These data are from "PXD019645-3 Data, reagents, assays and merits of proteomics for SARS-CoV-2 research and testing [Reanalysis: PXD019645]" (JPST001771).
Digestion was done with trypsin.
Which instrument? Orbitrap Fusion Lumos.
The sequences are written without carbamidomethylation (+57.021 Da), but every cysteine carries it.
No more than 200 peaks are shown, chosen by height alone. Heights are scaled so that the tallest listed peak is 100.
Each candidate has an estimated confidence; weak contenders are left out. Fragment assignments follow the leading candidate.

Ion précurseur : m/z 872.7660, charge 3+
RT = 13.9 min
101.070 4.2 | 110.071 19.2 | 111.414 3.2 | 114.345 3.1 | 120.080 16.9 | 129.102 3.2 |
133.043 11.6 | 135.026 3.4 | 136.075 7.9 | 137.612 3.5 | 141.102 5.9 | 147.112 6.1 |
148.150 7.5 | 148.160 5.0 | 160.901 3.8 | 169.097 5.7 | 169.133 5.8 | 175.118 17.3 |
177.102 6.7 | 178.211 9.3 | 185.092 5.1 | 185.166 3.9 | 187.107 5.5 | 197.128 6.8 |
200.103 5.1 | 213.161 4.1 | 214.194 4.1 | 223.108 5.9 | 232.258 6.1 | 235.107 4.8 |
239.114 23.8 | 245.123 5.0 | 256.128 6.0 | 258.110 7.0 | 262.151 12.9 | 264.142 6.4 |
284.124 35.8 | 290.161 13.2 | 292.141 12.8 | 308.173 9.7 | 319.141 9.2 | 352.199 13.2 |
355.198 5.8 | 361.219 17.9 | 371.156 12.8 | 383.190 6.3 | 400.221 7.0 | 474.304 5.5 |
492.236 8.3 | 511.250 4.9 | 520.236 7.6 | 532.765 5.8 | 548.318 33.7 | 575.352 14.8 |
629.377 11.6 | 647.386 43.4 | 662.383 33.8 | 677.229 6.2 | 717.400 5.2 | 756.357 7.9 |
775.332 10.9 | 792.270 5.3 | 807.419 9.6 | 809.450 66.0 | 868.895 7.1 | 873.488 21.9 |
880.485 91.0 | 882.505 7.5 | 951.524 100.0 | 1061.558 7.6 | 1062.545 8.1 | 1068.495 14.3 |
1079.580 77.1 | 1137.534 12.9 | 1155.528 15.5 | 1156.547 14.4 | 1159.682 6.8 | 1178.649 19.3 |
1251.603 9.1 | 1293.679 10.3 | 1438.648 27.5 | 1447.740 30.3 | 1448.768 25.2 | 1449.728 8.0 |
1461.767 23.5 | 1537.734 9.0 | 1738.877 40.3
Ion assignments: 101.07 -> imm Q | 110.07 -> imm H | 120.08 -> imm F | 133.04 -> imm C(cam) | 141.10 -> int(PA-CO) | 169.10 -> int(PA) | 169.13 -> int(PV-CO) | 175.12 -> y1 | 185.09 -> int(SP) | 185.17 -> int(IV-CO) | 187.11 -> int(VS) | 197.13 -> int(PV) | 200.10 -> int(QA) | 213.16 -> int(IV) | 235.11 -> int(FS) | 239.11 -> b2 | 245.12 -> y2-NH3 | 256.13 -> int(SPA) | 262.15 -> y2 | 284.12 -> int(PAD) | 352.20 -> b3 | 361.22 -> y3 | 371.16 -> int(SPAD) | 383.19 -> int(PADV) | 474.30 -> y4 | 511.25 -> int(PADVQ) | 548.32 -> b5 | 575.35 -> y5 | 629.38 -> b6-H2O | 647.39 -> b6 | 662.38 -> y6 | 807.42 -> b7 | 809.45 -> y7 | 880.49 -> y8 | 951.52 -> y9 | 1062.55 -> y10-NH3 | 1068.50 -> b9 | 1079.58 -> y10 | 1155.53 -> b10 | 1178.65 -> y11 | 1293.68 -> y12 | 1438.65 -> b13 | 1461.77 -> y14
Putative IDs:
1) HTLPVVCTCSPADVQAAFSTIVSR, almost certain
Molecular formula: C112H182N32O36S2
Calculated mass: 2615.2836 Da
Error: -2.8 ppm
Share of listed intensity explained: 68%
Bond coverage: 19 of 23
Precursor neutral mass: 2615.276 Da